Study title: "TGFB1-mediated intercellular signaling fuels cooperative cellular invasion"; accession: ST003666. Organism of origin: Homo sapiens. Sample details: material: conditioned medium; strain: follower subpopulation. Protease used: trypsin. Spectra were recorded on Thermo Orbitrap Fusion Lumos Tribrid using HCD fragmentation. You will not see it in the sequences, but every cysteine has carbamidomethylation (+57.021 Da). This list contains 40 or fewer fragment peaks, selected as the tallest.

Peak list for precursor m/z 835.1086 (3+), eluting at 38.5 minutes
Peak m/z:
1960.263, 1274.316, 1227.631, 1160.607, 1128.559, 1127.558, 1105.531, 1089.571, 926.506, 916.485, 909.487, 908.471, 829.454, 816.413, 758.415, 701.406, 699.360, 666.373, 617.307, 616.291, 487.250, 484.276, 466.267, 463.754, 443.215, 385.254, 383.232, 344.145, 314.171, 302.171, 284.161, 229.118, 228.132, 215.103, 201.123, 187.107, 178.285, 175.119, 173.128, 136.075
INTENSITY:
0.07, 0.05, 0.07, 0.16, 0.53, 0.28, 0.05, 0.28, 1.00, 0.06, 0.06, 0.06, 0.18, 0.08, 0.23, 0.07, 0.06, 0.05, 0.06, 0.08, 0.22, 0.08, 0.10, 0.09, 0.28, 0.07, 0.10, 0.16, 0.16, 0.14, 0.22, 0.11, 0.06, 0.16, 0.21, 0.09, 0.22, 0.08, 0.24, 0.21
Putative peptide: SITVTVTGTQGANLAYPAGSTQPIR [0.90]
Matched intensity: 52%; Organism: Homo sapiens; Neutral mass: 2502.304 Da; Specificity: one end was not made by the enzyme; Order taken from the database: S1-I2, V4-L14, G19-Q22, P23-I24
What each peak is: 136.075 -> imm(Y) | 173.128 -> a2 | 175.119 -> y1 | 201.123 -> b2 | 284.161 -> b3-H2O | 302.171 -> b3 | 383.232 -> b4-H2O | 385.254 -> y3 | 463.754 -> y9++ | 484.276 -> b5-H2O | 758.415 -> y7 | 829.454 -> y8 | 909.487 -> y9-NH3 | 926.506 -> y9 | 1089.571 -> y10 | 1160.607 -> y11